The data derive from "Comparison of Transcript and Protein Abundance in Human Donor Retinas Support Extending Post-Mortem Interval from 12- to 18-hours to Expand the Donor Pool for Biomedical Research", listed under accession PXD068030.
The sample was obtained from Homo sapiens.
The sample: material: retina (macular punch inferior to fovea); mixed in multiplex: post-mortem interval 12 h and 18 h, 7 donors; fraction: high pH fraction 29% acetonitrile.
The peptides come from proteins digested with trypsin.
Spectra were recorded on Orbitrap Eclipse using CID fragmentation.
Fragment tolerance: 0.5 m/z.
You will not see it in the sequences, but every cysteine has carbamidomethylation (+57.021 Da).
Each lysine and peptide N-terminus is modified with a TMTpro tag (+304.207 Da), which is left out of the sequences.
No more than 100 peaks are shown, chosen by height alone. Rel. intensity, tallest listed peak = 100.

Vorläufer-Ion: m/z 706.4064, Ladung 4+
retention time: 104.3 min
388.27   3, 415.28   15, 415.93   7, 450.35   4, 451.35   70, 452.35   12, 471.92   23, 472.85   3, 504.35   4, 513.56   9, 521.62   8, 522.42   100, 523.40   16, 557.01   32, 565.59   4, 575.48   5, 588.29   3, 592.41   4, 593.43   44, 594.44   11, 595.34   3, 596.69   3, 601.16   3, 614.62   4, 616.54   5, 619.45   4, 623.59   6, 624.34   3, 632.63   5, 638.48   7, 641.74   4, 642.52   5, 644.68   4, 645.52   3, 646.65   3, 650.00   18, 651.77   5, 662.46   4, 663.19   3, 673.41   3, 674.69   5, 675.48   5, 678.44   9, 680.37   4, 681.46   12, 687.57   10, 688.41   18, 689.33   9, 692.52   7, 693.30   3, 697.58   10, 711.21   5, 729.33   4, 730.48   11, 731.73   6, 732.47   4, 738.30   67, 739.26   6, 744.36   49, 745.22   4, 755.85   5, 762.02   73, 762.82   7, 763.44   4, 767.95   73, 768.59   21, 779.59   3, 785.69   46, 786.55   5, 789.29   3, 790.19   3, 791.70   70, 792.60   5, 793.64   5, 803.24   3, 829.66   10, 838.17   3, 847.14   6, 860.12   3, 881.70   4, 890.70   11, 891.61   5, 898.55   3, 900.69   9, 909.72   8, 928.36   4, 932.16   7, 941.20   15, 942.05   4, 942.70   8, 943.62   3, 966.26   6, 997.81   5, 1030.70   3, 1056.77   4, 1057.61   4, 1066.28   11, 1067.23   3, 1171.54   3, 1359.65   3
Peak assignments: 522.42: y2, 451.35: y1, 738.30: b11 2+, 593.43: y3, 471.92: b6 2+, 523.40: y2 iso1, 415.28: b5 2+, 941.20: y15 2+, 452.35: y1 iso1, 890.70: y14 2+, 1066.28: b17 2+, 594.44: y3 iso1, 730.48: b4, 687.57: b10 2+, 829.66: b5, 900.69: b14-H2O 2+, 678.44: b10-H2O 2+, 942.70: b6, 692.52: y4, 847.14: y13 2+, 616.54: b3, 763.44: y5, 943.62: b6 iso1
Leading candidate: VLVNVLTSDQTEDVLEAVAAK (near certain)
Modifications: only the fixed ones
Theoretical neutral mass: 2821.5934 Da
Explained intensity: 40%
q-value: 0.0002
Source protein: Sorting nexin-17 (SNX17, Q15036)
Species: Homo sapiens